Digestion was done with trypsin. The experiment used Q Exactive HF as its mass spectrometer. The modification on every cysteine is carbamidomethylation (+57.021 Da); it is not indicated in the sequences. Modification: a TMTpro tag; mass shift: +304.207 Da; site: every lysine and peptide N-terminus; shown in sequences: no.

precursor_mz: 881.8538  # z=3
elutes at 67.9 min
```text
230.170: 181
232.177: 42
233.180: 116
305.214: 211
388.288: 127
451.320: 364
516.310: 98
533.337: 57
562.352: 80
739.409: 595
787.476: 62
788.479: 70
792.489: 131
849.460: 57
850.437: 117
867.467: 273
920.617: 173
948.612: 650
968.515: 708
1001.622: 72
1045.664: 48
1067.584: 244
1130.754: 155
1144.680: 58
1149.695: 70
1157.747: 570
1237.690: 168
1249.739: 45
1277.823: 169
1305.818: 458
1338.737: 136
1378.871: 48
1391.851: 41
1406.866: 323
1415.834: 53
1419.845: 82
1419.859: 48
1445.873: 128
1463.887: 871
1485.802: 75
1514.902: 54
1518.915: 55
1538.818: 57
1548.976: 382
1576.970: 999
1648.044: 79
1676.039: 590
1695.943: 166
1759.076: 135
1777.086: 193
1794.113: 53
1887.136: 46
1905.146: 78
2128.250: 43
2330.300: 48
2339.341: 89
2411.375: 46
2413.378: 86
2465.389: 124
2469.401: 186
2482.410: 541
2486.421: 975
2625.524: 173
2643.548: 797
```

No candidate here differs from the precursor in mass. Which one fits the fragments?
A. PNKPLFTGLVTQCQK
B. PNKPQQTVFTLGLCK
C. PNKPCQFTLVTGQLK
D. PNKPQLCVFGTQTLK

A

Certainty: very high, 99%
Fragment ions: 305.214 -> cleaved tag, 451.320 -> y1, 516.310 -> b2, 562.352 -> y2-NH3, 739.409 -> y3, 849.460 -> y4-H2O, 850.437 -> y4-NH3, 867.467 -> y4, 920.617 -> a3, 948.612 -> b3, 968.515 -> y5, 1045.664 -> b4, 1067.584 -> y6, 1237.690 -> y8, 1277.823 -> a6, 1305.818 -> b6, 1338.737 -> y9, 1378.871 -> a7, 1406.866 -> b7, 1445.873 -> b8-H2O, 1463.887 -> b8, 1485.802 -> y10, 1548.976 -> a9, 1576.970 -> b9, 1648.044 -> a10, 1676.039 -> b10, 1695.943 -> y12, 1759.076 -> b11-H2O, 1777.086 -> b11, 1887.136 -> b12-H2O, 1905.146 -> b12, 2128.250 -> y13, 2643.548 -> precursor